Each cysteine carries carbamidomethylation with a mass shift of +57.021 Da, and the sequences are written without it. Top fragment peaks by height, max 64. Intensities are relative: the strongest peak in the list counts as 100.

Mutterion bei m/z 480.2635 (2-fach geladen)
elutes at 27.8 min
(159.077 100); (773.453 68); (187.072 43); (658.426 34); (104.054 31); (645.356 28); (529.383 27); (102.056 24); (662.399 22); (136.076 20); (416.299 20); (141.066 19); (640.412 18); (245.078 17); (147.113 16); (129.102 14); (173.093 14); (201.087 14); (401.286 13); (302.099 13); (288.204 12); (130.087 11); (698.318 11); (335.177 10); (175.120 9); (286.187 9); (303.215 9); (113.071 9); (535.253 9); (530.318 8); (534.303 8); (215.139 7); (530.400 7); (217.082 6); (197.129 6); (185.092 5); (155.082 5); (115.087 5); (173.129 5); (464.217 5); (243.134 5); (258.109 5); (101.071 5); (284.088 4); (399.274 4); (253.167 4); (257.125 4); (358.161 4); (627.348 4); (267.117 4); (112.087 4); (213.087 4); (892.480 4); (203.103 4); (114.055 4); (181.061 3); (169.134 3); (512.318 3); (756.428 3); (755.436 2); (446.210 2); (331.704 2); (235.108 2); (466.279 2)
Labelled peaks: 147.11 (y1), 303.22 (y2), 416.30 (y3), 529.38 (y4), 658.43 (y5), 773.45 (y6), 187.07 (b2), 302.10 (b3), 129.10 (y1-H2O), 130.09 (y1-NH3), 286.19 (y2-NH3), 399.27 (y3-NH3), 640.41 (y5-H2O), 755.44 (y6-H2O), 756.43 (y6-NH3), 284.09 (b3-H2O), 159.08 (a2), 215.14 (int. EL-CO), 217.08 (int. DE-CO), 243.13 (int. EL), 245.08 (int. DE), 358.16 (int. DEL), 512.32 (int. ELLR), 102.06 (imm E), 112.09 (imm R-NH3)
ID: DADELLRK - 0.99
Elemental formula: C40H70N12O15
Theoretical neutral mass: 958.5084 Da
Mass error: +4.3 ppm
Bond coverage: 6 of 7
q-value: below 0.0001
Neutral mass: 958.512 Da
Order taken from the database: D1-A2
Apparently also in the isolation window: AGMYAEGMK/2 at m/z 479.21, with 335.18 (y3), 464.22 (y4), 535.25 (y5), 698.32 (y6)

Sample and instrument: Experimental condition: material: cell pellet. The protease here was trypsin. Data were collected on Q Exactive.